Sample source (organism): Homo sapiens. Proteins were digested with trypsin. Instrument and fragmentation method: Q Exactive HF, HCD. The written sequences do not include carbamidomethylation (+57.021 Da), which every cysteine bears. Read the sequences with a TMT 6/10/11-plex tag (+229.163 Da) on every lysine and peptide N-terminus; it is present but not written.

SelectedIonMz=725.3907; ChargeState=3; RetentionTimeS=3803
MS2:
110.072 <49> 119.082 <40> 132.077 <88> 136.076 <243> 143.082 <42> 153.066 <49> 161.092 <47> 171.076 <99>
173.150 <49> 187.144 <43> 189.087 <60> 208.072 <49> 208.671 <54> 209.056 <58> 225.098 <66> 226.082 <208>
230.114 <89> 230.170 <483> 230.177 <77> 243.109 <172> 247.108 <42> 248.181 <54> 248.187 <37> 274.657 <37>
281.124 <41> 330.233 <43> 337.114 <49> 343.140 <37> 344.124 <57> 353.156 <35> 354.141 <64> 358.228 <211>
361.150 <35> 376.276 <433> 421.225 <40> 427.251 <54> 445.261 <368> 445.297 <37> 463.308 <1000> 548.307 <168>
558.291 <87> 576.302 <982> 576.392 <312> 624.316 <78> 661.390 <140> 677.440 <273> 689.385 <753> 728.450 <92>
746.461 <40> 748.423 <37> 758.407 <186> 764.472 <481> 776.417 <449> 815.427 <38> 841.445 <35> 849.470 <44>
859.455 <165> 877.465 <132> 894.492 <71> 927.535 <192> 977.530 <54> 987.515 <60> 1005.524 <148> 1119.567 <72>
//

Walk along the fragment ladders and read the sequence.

The precursor m/z of 725.3907 at charge 3+ translates to a neutral mass of 2173.150 Da.

y-ion ladder, read starting at the C-terminus, from H2O plus a proton (19.018):
y1 376.276: +357.258 = K(+229.16)
y2 463.308: +87.032 = S
y3 576.392: +113.084 = L/I
y4 677.440: +101.048 = T
y5 764.472: +87.032 = S
y6 927.535: +163.063 = Y
The whole peptide (MH+) lies 1246.62 above the last y ion, matching an open gap

Starting from a proton (1.007), the b series reads from the N-terminus:
b1 358.228: +357.221 = Q with the terminal +229.16
b2 445.261: +87.033 = S
b3 576.302: +131.041 = M
b4 689.385: +113.083 = L/I
b5 776.417: +87.032 = S
b6 877.465: +101.048 = T
b7 1005.524: +128.059 = Q
b8 1119.567: +114.043 = N

The complement of y 927.535 lies 128.06 from b 1119.567: Q

The peptide comes out as QSMISTQNQYSTLSK, calculated mass 2173.145 Da. The masses do not tell L from I, so that choice is not read from the ladders.

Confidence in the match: very high, 99%
Peak annotations:
m/z 136.076: immonium Y
m/z 161.092: int ST-CO
m/z 171.076: int ST-H2O
m/z 189.087: int ST
m/z 230.114: int TQ
m/z 230.170: tag ion
m/z 243.109: int QN
m/z 330.233: a1
m/z 358.228: b1
m/z 376.276: y1
m/z 427.251: b2-H2O
m/z 445.261: b2
m/z 445.297: y2-H2O
m/z 463.308: y2
m/z 548.307: a3
m/z 558.291: b3-H2O
m/z 576.302: b3
m/z 576.392: y3
m/z 661.390: a4
m/z 677.440: y4
m/z 689.385: b4
m/z 746.461: y5-H2O
m/z 748.423: a5
m/z 758.407: b5-H2O
m/z 764.472: y5
m/z 776.417: b5
m/z 849.470: a6
m/z 859.455: b6-H2O
m/z 877.465: b6
m/z 927.535: y6
m/z 977.530: a7
m/z 987.515: b7-H2O
m/z 1005.524: b7
m/z 1119.567: b8